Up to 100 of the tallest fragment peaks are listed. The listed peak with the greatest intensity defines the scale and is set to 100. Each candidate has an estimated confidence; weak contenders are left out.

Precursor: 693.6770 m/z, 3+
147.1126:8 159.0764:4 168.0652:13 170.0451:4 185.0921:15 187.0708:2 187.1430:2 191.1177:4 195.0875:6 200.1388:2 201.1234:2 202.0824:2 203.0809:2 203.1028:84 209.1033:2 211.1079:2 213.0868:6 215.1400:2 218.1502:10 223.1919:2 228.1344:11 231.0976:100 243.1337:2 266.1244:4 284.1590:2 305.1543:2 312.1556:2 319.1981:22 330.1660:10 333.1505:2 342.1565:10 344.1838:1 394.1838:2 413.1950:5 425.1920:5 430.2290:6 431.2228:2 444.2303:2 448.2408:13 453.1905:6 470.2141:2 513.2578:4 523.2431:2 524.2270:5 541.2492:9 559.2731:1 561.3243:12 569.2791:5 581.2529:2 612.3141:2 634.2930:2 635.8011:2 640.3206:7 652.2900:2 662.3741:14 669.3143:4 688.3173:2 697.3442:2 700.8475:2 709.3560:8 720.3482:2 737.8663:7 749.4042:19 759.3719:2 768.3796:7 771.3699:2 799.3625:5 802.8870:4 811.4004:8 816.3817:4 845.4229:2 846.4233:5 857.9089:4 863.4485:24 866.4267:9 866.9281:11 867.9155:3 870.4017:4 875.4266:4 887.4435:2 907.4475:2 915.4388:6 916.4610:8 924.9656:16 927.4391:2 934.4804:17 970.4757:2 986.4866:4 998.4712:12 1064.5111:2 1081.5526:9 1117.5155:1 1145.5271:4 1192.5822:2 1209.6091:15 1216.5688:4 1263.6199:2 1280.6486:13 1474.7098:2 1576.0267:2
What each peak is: 147.1126 is y1+ | 218.1502 is y2+ | 319.1981 is y3+ | 448.2408 is y4+ | 561.3243 is y5+ | 662.3741 is y6+ | 749.4042 is y7+ | 863.4485 is y8+ | 934.4804 is y9+ | 1081.5526 is y10+ | 1209.6091 is y12+ | 1280.6486 is y13+ | 709.3560 is y14++ | 737.8663 is y15++ | 811.4004 is y16++ | 875.4266 is y17++ | 924.9656 is y18++ | 231.0976 is b2+ | 330.1660 is b3+ | 870.4017 is b8+ | 927.4391 is b9+ | 998.4712 is b10+ | 1145.5271 is b11+ | 1216.5688 is b12+ | 200.1388 is y2-H2O+ | 201.1234 is y2-NH3+ | 430.2290 is y4-H2O+ | 846.4233 is y8-NH3+ | 1192.5822 is y12-NH3+ | 1263.6199 is y13-NH3+ | 700.8475 is y14-NH3++ | 802.8870 is y16-NH3++ | 866.4267 is y17-H2O++ | 866.9281 is y17-NH3++ | 213.0868 is b2-H2O+ | 312.1556 is b3-H2O+ | 203.1028 is a2+ | 970.4757 is a10+ | 187.1430 is int(TL-CO) | 195.0875 is int(GH) | 202.0824 is int(NS) | 209.1033 is int(HA) | 215.1400 is int(TL) | 228.1344 is int(VQ) | 243.1337 is int(LE) | 266.1244 is int(GHA) | 342.1565 is int(FGH) | 344.1838 is int(TLE) | 413.1950 is int(FGHA) | 470.2141 is int(QFGH)
Interpretation: TEVQFGHAGAFANSTLETAK, high
Modifications: none
Molecular formula: C91H139N25O31
Theoretical neutral mass: 2078.0069 Da
Mass error: +1.1 ppm
Share of listed intensity explained: 75%
Bonds covered: 18 of 19
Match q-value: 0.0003
Source protein: ATP citrate synthase (BJF96_g365, A0A2J8D2Y1)
Residues: 296-315

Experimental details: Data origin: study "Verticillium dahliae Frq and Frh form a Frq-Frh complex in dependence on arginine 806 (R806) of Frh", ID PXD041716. Taxon: Verticillium dahliae JR2. Sample details: strain: JR2; material: mycelium; medium: simulated xylem medium (liquid); time: 2 days. Proteins were cut into peptides with trypsin. Instrument: Q Exactive HF, HCD.